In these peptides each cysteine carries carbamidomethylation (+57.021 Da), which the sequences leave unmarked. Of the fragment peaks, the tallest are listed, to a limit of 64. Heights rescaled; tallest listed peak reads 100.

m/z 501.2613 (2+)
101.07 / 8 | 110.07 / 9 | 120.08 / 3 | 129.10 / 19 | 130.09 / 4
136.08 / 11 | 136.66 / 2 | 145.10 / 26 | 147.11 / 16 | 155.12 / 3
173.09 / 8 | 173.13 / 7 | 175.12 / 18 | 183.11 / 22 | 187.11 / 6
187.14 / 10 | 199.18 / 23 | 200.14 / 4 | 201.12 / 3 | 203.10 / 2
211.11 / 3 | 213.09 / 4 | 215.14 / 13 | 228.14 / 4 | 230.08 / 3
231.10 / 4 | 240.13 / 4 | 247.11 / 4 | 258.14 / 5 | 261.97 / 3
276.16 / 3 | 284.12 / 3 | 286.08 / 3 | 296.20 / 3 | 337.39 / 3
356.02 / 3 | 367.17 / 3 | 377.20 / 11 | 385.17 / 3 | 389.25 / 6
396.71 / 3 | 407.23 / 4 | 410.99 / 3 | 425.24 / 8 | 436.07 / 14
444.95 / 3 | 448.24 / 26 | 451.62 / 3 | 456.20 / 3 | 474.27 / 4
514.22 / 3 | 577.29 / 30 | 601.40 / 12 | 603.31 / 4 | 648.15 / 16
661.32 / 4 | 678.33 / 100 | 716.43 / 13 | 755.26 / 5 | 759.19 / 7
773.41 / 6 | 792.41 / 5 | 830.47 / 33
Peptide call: (pyro)-QVITEATEK
Confidence in the match: high
Mods: cyclisation to pyroglutamate on the N-terminus
Formula: C43H72N10O17
Theoretical neutral mass: 1000.5077 Da
Explained intensity: 56%
Backbone bonds with an ion: 7 of 8
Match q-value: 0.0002
From protein: Dynein axonemal heavy chain 7 (Dhc36C, A0A6H2EJG3)
Neutral mass: 1000.508 Da
Fragment annotation:
101.07 / 8 <Q immonium> | 110.07 / 9 <?> | 120.08 / 3 <?> | 129.10 / 19 <y1-H2O> | 130.09 / 4 <y1-NH3>
136.08 / 11 <?> | 136.66 / 2 <?> | 145.10 / 26 <int AT-CO> | 147.11 / 16 <y1> | 155.12 / 3 <?>
173.09 / 8 <int AT> | 173.13 / 7 <?> | 175.12 / 18 <?> | 183.11 / 22 <a2> | 187.11 / 6 <?>
187.14 / 10 <int IT-CO> | 199.18 / 23 <?> | 200.14 / 4 <?> | 201.12 / 3 <?> | 203.10 / 2 <int TE-CO>
211.11 / 3 <b2> | 213.09 / 4 <int TE-H2O> | 215.14 / 13 <int IT> | 228.14 / 4 <?> | 230.08 / 3 <?>
231.10 / 4 <int TE> | 240.13 / 4 <?> | 247.11 / 4 <?> | 258.14 / 5 <y2-H2O> | 261.97 / 3 <?>
276.16 / 3 <y2> | 284.12 / 3 <?> | 286.08 / 3 <?> | 296.20 / 3 <a3> | 337.39 / 3 <?>
356.02 / 3 <?> | 367.17 / 3 <?> | 377.20 / 11 <y3> | 385.17 / 3 <?> | 389.25 / 6 <?>
396.71 / 3 <?> | 407.23 / 4 <b4-H2O> | 410.99 / 3 <?> | 425.24 / 8 <b4> | 436.07 / 14 <?>
444.95 / 3 <?> | 448.24 / 26 <y4> | 451.62 / 3 <?> | 456.20 / 3 <?> | 474.27 / 4 <?>
514.22 / 3 <?> | 577.29 / 30 <y5> | 601.40 / 12 <?> | 603.31 / 4 <?> | 648.15 / 16 <?>
661.32 / 4 <?> | 678.33 / 100 <y6> | 716.43 / 13 <?> | 755.26 / 5 <?> | 759.19 / 7 <?>
773.41 / 6 <y7-H2O> | 792.41 / 5 <?> | 830.47 / 33 <?>

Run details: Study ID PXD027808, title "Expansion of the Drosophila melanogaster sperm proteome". The sample was obtained from Drosophila melanogaster. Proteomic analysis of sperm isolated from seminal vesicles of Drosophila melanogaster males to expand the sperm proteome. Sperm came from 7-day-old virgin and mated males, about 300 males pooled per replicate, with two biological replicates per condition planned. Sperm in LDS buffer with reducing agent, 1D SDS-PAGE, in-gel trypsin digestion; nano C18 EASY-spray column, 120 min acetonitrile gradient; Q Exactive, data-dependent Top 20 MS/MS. The sample: strain: w1118; material: sperm from seminal vesicles; time: 7 days old; medium: cornmeal medium. Proteins were subjected to digestion with trypsin. Tandem mass spectra were obtained on Q Exactive.